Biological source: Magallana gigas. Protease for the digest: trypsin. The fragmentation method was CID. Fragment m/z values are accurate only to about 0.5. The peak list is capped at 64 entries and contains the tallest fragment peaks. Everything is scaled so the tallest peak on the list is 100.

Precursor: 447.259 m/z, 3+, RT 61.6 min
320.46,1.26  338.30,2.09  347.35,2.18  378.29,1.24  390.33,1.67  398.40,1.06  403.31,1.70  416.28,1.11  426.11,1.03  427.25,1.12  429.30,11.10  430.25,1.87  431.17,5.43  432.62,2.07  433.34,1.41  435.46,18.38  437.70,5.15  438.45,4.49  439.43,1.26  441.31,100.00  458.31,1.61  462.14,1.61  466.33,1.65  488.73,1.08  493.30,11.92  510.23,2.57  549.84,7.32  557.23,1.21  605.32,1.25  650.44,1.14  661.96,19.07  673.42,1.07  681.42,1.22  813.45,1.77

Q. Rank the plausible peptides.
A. QLLKPSYYLSK - very strong, 99%

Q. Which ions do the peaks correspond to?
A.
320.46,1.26 [?]  338.30,2.09 [b(3)-NH3]  347.35,2.18 [y(3)]  378.29,1.24 [?]  390.33,1.67 [?]  398.40,1.06 [?]  403.31,1.70 [?]  416.28,1.11 [?]  426.11,1.03 [?]  427.25,1.12 [?]  429.30,11.10 [y(7)++]  430.25,1.87 [?]  431.17,5.43 [?]  432.62,2.07 [?]  433.34,1.41 [?]  435.46,18.38 [?]  437.70,5.15 [?]  438.45,4.49 [?]  439.43,1.26 [?]  441.31,100.00 [p-H2O+++]  458.31,1.61 [?]  462.14,1.61 [?]  466.33,1.65 [?]  488.73,1.08 [?]  493.30,11.92 [y(8)++ or y(4)-NH3]  510.23,2.57 [y(4)]  549.84,7.32 [y(9)++]  557.23,1.21 [?]  605.32,1.25 [?]  650.44,1.14 [?]  661.96,19.07 [?]  673.42,1.07 [?]  681.42,1.22 [?]  813.45,1.77 [?]

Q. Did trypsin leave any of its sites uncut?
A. Zero missed sites.